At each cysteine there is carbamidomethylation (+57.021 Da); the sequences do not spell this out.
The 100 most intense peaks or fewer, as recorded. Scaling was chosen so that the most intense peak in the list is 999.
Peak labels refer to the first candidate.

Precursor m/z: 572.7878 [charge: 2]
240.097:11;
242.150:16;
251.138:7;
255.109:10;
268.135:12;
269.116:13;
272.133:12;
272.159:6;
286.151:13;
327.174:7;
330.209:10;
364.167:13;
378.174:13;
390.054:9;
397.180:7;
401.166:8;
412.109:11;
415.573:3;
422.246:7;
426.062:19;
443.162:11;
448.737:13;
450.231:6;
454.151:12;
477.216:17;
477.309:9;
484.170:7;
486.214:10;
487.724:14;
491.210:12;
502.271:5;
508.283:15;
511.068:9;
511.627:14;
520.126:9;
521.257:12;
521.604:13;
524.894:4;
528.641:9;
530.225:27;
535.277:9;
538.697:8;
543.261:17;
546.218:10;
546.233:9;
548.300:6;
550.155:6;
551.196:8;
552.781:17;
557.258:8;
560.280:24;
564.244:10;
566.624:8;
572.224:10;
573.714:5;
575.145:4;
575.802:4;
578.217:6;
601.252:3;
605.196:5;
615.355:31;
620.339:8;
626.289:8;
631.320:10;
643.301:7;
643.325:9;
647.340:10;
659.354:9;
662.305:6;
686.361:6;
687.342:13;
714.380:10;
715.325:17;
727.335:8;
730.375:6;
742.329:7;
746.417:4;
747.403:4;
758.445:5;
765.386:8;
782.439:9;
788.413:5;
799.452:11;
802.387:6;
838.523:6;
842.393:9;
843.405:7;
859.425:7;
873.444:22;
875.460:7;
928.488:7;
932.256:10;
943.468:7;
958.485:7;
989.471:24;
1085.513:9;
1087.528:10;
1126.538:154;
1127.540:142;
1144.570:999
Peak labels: none made
Candidates, best first: no reliable match
Observed mass: 1143.561 Da

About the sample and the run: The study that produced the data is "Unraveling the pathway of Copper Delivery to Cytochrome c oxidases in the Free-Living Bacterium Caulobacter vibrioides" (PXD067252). Sample organism: Caulobacter vibrioides NA1000. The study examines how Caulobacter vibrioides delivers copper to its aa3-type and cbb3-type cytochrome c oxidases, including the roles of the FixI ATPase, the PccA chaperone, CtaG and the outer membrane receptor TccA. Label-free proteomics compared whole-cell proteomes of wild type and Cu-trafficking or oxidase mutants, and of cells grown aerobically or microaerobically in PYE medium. Sample details: strain: NA1000; material: whole cells. For digestion, trypsin was used. The peptides were measured on timsTOF Pro.